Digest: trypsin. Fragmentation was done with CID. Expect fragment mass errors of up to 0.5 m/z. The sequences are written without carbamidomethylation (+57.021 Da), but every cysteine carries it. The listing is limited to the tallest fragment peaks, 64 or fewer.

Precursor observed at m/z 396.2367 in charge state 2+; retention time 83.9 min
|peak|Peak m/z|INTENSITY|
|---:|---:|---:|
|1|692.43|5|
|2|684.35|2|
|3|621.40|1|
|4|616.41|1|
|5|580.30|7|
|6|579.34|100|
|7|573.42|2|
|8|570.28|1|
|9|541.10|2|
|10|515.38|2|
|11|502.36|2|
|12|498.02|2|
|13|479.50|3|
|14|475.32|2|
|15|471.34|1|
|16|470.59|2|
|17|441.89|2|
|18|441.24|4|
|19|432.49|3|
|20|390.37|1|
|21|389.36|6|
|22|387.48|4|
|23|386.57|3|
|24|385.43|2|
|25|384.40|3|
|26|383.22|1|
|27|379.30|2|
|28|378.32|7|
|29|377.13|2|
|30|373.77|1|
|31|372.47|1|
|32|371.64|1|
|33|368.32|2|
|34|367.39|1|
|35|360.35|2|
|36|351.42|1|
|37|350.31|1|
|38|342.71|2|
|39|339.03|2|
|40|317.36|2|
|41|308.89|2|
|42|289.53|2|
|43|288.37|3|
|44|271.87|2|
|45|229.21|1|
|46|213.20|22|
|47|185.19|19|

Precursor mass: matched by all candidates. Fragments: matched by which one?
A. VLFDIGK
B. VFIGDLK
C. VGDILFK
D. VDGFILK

Chosen: A (VLFDIGK). b and y ions matched in the spectrum: 7 for A, 3 for B, 4 for C and 4 for D.

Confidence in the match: 95%
Assignments: 185.19 [a2] | 213.20 [b2] | 317.36 [y3] | 360.35 [b3] | 387.48 [p-H2O^2+] | 579.34 [y5] | 580.30 [y5 13C] | 692.43 [y6]